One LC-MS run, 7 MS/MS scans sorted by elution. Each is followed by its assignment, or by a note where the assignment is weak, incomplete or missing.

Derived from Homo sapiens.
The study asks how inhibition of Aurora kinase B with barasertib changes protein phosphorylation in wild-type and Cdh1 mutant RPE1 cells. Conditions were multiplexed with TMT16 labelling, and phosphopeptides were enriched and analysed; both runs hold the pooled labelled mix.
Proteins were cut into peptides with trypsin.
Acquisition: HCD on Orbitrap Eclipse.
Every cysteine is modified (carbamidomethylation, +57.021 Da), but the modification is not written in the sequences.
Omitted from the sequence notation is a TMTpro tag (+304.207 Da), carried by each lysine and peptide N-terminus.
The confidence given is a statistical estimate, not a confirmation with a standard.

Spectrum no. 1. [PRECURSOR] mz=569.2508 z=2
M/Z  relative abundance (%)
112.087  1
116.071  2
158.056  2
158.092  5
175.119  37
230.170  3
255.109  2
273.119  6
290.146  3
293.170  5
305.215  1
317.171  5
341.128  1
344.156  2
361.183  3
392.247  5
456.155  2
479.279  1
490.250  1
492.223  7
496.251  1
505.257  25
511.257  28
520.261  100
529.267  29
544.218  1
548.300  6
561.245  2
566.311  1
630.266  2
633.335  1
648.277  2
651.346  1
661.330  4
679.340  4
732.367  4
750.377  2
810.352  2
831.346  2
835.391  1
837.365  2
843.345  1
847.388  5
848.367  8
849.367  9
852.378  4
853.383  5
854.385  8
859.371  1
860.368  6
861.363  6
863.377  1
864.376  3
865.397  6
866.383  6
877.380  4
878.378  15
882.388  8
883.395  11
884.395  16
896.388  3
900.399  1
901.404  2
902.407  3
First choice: SSS(ph)MADR
Confidence: near certain, 98%
Stretches of unproven order: none
Fragment assignments: 112.087 (immonium R-NH3) | 158.092 (y1-NH3) | 175.119 (y1) | 273.119 (y2-NH3) | 290.146 (y2) | 305.215 (cleaved tag) | 344.156 (y3-NH3) | 361.183 (y3) | 392.247 (b1) | 479.279 (b2) | 492.223 (y4) | 520.261 (precursor-H3PO4 2+) | 548.300 (b3-H3PO4) | 561.245 (y5-H3PO4) | 648.277 (y6-H3PO4) | 679.340 (b4-H3PO4) | 750.377 (b5-H3PO4) | 865.397 (b6-H3PO4)

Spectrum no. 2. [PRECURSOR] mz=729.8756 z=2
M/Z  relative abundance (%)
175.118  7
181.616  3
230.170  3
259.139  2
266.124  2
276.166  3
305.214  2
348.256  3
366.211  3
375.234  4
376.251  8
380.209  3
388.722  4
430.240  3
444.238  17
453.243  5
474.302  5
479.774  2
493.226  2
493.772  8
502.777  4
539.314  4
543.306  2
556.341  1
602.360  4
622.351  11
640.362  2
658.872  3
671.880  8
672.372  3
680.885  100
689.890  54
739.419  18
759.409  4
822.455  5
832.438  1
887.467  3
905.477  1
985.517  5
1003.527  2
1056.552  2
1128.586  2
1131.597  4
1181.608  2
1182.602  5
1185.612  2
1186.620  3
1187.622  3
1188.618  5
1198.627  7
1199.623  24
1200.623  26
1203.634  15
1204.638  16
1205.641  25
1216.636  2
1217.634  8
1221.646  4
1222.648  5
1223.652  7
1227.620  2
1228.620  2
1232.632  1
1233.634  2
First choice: AYT(ph)HQVVTR
Confidence: near certain, 99%
Stretches of unproven order: none
Fragment assignments: 175.118 (y1) | 259.139 (y2-NH3) | 266.124 (int. HQ) | 276.166 (y2) | 305.214 (cleaved tag) | 348.256 (a1) | 375.234 (y3) | 376.251 (b1) | 380.209 (b4-H3PO4 2+) | 444.238 (b5-H3PO4 2+) | 474.302 (y4) | 493.226 (b5 2+) | 493.772 (b6-H3PO4 2+) | 539.314 (b2) | 543.306 (b7-H3PO4 2+) | 602.360 (y5) | 622.351 (b3-H3PO4) | 680.885 (precursor-H3PO4 2+) | 739.419 (y6) | 759.409 (b4-H3PO4) | 822.455 (y7-H3PO4) | 887.467 (b5-H3PO4) | 985.517 (y8-H3PO4)

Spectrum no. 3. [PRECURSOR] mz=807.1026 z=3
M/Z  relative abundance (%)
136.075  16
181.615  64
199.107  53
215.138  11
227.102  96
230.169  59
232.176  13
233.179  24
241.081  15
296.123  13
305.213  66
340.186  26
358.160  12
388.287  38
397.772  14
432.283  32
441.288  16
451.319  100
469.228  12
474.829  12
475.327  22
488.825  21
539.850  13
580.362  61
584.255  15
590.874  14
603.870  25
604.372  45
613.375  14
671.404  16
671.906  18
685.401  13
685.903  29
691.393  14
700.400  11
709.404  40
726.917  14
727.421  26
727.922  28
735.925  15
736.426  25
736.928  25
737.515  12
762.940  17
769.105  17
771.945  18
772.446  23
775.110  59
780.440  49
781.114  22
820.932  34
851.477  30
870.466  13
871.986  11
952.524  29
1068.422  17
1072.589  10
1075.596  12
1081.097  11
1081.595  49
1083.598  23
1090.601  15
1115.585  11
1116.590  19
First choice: KGS(ph)ITEYTAAEEK
Confidence: very likely, 95%
Other contenders: KGSIT(ph)EYTAAEEK, long shot, 5%
Too few site-determining ions to place the modification firmly.
Stretches of unproven order: S3-E6
Fragment assignments (best match): 136.075 (immonium Y) | 305.213 (cleaved tag) | 397.772 (b2 2+) | 432.283 (b3-H3PO4 2+) | 451.319 (y1) | 488.825 (b4-H3PO4 2+) | 580.362 (y2) | 603.870 (b6-H3PO4 2+) | 685.401 (b7-H3PO4 2+) | 691.393 (y3-H2O) | 709.404 (y3) | 735.925 (b8-H3PO4 2+) | 736.426 (b8-H3PO4 2+ isotope) | 736.928 (b8-H3PO4 2+ 2nd isotope) | 737.515 (b1) | 780.440 (y4) | 851.477 (y5) | 952.524 (y6) | 1115.585 (y7)

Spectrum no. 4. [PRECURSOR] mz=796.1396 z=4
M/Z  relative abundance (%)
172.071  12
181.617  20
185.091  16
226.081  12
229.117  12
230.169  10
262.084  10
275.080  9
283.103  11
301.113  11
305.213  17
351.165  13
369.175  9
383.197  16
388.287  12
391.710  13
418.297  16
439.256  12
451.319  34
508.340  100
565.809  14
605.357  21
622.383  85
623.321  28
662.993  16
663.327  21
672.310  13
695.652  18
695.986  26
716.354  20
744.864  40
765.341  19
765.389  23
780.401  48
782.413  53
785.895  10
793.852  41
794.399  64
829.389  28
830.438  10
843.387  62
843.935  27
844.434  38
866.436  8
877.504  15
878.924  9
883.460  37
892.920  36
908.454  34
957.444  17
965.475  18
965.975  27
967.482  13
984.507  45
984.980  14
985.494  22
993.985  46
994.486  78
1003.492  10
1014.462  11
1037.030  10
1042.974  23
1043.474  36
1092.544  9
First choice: LSSERPS(ph)SDGEGVVENGITTCNGK
Confidence: toss-up, 55%
Other contenders: LSSERPSS(ph)DGEGVVENGITTCNGK, toss-up, 40%
Too few site-determining ions to place the modification firmly.
Fragment assignments (best match): 172.071 (int. NG) | 229.117 (int. VE) | 262.084 (int. TC) | 275.080 (int. CN) | 283.103 (int. ENG-H2O) | 301.113 (int. ENG) | 305.213 (cleaved tag) | 383.197 (y4-NH3 2+) | 391.710 (y4 2+) | 418.297 (b1) | 439.256 (b5 2+) | 451.319 (y1) | 508.340 (y2) | 565.809 (b8-H3PO4 2+) | 605.357 (y3-NH3) | 622.383 (y3) | 623.321 (b9-H3PO4 2+) | 672.310 (b9 2+) | 716.354 (b11-H3PO4 2+) | 744.864 (b12-H3PO4 2+) | 765.341 (b11 2+) | 765.389 (y4-NH3) | 782.413 (y4) | 793.852 (b12 2+) | 794.399 (b13-H3PO4 2+) | 843.387 (b13 2+) | 843.935 (b14-H3PO4 2+) | 844.434 (b14-H3PO4 2+ isotope) | 866.436 (y5-NH3) | 877.504 (b5) | 883.460 (y5) | 892.920 (b14 2+) | 908.454 (b15-H3PO4 2+) | 957.444 (b15 2+) | 965.475 (b16-H3PO4 2+) | 965.975 (b16-H3PO4 2+ isotope) | 967.482 (y6-NH3) | 984.507 (y6) | 993.985 (b17-H3PO4 2+) | 994.486 (b17-H3PO4 2+ isotope) | 1014.462 (b16 2+) | 1042.974 (b17 2+) | 1043.474 (b17 2+ isotope)

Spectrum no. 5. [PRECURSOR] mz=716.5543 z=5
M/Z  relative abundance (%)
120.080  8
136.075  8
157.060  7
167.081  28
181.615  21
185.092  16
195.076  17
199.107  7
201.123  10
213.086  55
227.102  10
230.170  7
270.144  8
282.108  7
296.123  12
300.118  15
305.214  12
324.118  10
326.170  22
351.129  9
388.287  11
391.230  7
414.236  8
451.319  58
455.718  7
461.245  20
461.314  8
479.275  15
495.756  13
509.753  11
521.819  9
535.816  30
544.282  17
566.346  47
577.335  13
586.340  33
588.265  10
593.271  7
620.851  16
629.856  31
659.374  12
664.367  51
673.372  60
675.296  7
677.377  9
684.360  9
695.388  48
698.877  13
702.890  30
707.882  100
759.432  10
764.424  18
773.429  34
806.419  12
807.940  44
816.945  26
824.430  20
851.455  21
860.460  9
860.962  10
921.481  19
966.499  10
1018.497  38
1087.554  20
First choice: RPPSQSLTSSSLSSPDIFDSPS(ph)PEEDK
Confidence: near certain, 99%
Stretches of unproven order: P2-S6, S11-L12, P15-D16, I17-S20, P21-S22
Fragment assignments: 120.080 (immonium F) | 167.081 (int. PS-H2O) | 185.092 (int. PS) | 199.107 (int. PE-CO) | 201.123 (int. SL) | 213.086 (int. PD) | 227.102 (int. PE) | 282.108 (int. SPD-H2O) | 300.118 (int. SPD) | 305.214 (cleaved tag) | 326.170 (int. PDI) | 451.319 (y1) | 461.245 (y5 2+) | 461.314 (b1) | 479.275 (b6 2+) | 495.756 (y6-H3PO4 2+) | 535.816 (b7 2+) | 544.282 (y7-H3PO4 2+) | 566.346 (y2) | 577.335 (b8-H2O 2+) | 586.340 (b8 2+) | 588.265 (int. PDIFD) | 593.271 (y7 2+) | 620.851 (b9-H2O 2+) | 629.856 (b9 2+) | 664.367 (b10-H2O 2+) | 673.372 (b10 2+) | 675.296 (int. PDIFDS) | 677.377 (y3-H2O) | 695.388 (y3) | 707.882 (b11-H2O 2+) | 764.424 (b12-H2O 2+) | 773.429 (b12 2+) | 806.419 (y4-H2O) | 807.940 (b13-H2O 2+) | 816.945 (b13 2+) | 824.430 (y4) | 851.455 (b14-H2O 2+) | 860.460 (b14 2+) | 860.962 (b14 2+ isotope) | 921.481 (y5) | 966.499 (b16 2+) | 1087.554 (y7-H3PO4)

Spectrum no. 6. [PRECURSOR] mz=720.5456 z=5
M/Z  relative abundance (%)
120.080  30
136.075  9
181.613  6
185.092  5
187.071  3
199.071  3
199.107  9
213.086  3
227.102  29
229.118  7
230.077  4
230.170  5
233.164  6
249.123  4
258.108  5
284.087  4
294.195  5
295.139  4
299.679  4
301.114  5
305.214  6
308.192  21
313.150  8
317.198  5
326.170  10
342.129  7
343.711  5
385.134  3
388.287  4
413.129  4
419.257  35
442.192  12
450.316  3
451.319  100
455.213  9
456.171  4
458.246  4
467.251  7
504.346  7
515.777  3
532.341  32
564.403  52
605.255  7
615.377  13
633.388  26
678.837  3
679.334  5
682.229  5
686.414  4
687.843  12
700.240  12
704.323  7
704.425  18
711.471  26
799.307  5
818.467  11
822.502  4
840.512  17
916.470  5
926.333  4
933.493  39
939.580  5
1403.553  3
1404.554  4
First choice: NLTANDPSQEYVAS(ph)EGEEDPEVEFLK
Confidence: toss-up, 45%
Other contenders: NLTANDPS(ph)QEYVASEGEEDPEVEFLK, long shot, 35%; NLTANDPSQEY(ph)VASEGEEDPEVEFLK, long shot, 10%
Too few site-determining ions to place the modification firmly.
Fragment assignments (best match): 120.080 (immonium F) | 136.075 (immonium Y) | 185.092 (int. PS) | 187.071 (int. EG) | 199.107 (int. PE-CO) | 213.086 (int. DP) | 227.102 (int. PE) | 229.118 (int. EV) | 230.077 (int. ND) | 258.108 (int. QE) | 295.139 (int. PSQ-H2O) | 301.114 (int. AND) | 305.214 (cleaved tag) | 313.150 (int. PSQ) | 326.170 (int. PEV) | 342.129 (int. EDP) | 419.257 (b1) | 442.192 (int. PSQE) | 451.319 (y1) | 455.213 (int. PEVE) | 504.346 (a2) | 532.341 (b2) | 564.403 (y2) | 605.255 (int. PSQEY) | 615.377 (b3-H2O) | 633.388 (b3) | 686.414 (b4-H2O) | 704.323 (int. PSQEYV) | 704.425 (b4) | 711.471 (y3) | 818.467 (b5) | 822.502 (y4-H2O) | 840.512 (y4) | 916.470 (b6-NH3) | 933.493 (b6) | 939.580 (y5)

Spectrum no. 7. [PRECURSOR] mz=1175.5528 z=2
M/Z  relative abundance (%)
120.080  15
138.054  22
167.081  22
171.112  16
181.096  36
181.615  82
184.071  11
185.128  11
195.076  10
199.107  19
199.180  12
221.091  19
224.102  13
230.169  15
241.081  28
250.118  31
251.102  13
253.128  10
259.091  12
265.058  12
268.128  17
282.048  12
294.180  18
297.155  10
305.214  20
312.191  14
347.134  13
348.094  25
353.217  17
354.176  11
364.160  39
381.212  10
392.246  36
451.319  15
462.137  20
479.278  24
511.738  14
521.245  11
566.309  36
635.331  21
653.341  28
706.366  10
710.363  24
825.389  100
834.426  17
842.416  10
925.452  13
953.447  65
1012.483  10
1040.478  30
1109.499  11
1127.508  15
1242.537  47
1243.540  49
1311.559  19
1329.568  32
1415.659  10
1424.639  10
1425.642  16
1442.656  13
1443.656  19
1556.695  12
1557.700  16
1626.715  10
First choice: SSSSGDQSSDSLNS(ph)PTLLAL
Confidence: very likely, 85%
Other contenders: SSSSGDQSSDSLNSPT(ph)LLAL, long shot, 15%
Too few site-determining ions to place the modification firmly.
Stretches of unproven order: S14-L20
Fragment assignments (best match): 185.128 (y2-H2O) | 294.180 (int. PTL-H2O) | 305.214 (cleaved tag) | 312.191 (int. PTL) | 392.246 (b1) | 479.278 (b2) | 566.309 (b3) | 635.331 (b4-H2O) | 653.341 (b4) | 710.363 (b5) | 825.389 (b6) | 925.452 (a7) | 953.447 (b7) | 1012.483 (a8) | 1040.478 (b8) | 1109.499 (b9-H2O) | 1127.508 (b9) | 1242.537 (b10) | 1243.540 (b10 isotope) | 1311.559 (b11-H2O) | 1329.568 (b11) | 1424.639 (b12-H2O) | 1425.642 (b12-H2O isotope) | 1442.656 (b12) | 1443.656 (b12 isotope) | 1556.695 (b13) | 1557.700 (b13 isotope)